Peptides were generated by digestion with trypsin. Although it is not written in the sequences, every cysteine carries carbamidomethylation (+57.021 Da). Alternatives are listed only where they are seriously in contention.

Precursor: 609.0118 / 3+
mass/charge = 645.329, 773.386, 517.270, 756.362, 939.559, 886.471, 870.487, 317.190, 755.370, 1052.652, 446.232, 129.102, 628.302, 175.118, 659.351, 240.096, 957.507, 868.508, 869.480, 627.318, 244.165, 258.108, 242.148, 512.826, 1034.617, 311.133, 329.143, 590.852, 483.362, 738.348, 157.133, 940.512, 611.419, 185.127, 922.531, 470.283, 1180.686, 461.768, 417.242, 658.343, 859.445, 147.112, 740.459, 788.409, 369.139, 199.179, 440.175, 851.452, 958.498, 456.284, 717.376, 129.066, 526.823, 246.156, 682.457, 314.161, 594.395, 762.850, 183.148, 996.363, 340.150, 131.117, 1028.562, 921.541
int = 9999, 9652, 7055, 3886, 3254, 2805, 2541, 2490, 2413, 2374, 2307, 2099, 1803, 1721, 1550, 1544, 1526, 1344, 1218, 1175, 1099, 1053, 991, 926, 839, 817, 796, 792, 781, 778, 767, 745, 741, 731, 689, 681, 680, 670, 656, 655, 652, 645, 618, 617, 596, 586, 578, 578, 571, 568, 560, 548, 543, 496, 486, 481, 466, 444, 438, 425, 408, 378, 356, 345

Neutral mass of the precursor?
From (m/z − 1.00728) × 3 we get 1824.014 Da.

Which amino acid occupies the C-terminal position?
Arginine [R].

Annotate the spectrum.
y1 +R	175.118
y2 +A	246.156
y3 +A	317.190
y4 +E	446.232
y5 +A	517.270
y6 +Q	645.329
y7 +Q	773.386
y8 +L	886.471
y9 +A	957.507
b2^2+ +KK	129.102
b4 +LL	483.362
b5 +Q	611.419
b6 +E	740.459
b8 +QA	939.559
b8^2+	470.283
b9 +L	1052.652
b9^2+	526.823
b10 +Q	1180.686
b10^2+	590.852
y6-H2O	627.318
y6-NH3	628.302
y6-H2O^2+	314.161
y7-H2O	755.370
y7-NH3	756.362
b5-NH3	594.395
b8-H2O	921.541
b8-NH3	922.531
b8-NH3^2+	461.768
b9-H2O	1034.617
internal AL-CO	157.133
internal AL	185.127
internal QE-H2O	240.096
internal LQ	242.148
internal QE	258.108
internal EQA-H2O	311.133
internal EQA	329.143

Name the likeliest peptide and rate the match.
KKLLQEQALQQAEAAR (probable)

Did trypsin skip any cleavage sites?
2 in total, after K1 and K2.

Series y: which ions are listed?
y1, y2, y3, y4, y5, y6, y7, y8 and y9.

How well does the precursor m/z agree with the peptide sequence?
The error is -4.5 ppm relative to the theoretical m/z of 609.0145.

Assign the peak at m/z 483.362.
m/z 483.362 is b4: the first 4 residues (KKLL), charge 1+.